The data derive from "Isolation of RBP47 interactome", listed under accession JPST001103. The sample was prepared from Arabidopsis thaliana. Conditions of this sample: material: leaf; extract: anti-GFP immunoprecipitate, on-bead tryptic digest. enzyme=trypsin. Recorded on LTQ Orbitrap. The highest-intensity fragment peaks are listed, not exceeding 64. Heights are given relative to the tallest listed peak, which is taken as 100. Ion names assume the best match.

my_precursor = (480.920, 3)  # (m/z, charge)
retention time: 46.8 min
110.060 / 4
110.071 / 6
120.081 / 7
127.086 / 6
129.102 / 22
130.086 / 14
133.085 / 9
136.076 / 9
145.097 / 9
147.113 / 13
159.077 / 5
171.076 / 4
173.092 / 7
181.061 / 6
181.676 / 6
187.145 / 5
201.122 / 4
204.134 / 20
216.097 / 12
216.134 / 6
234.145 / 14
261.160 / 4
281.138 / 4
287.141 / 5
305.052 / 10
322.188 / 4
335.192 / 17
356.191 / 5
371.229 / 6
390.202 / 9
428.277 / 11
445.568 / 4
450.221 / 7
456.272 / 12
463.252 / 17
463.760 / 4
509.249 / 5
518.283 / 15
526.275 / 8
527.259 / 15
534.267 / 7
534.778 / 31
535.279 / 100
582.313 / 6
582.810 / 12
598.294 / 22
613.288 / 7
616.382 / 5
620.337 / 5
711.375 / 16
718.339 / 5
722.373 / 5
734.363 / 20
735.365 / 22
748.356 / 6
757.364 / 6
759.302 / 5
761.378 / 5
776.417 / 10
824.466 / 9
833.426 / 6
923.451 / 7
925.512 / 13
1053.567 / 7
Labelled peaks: 147.11: y_1+, 204.13: y_2+, 390.20: y_4+, 527.26: y_5+, 598.29: y_6+, 711.38: y_7+, 356.19: y_7++, 824.47: y_8+, 925.51: y_9+, 463.25: y_9++, 1053.57: y_10+, 173.09: b_2+, 526.28: b_10++, 129.10: y_1-H2O+, 130.09: y_1-NH3+, 509.25: y_5-H2O+, 518.28: y_10-H2O++, 582.31: y_11-H2O++, 582.81: y_11-NH3++, 145.10: a_2+, 322.19: int LAH, 110.07: H immonium
Likeliest peptide: ATSQQTLLAHADGK
P(correct): 0.99
PTMs: none | Matched intensity: 37% | Bonds covered: 10 of 13 | Measured neutral mass: 1439.738 Da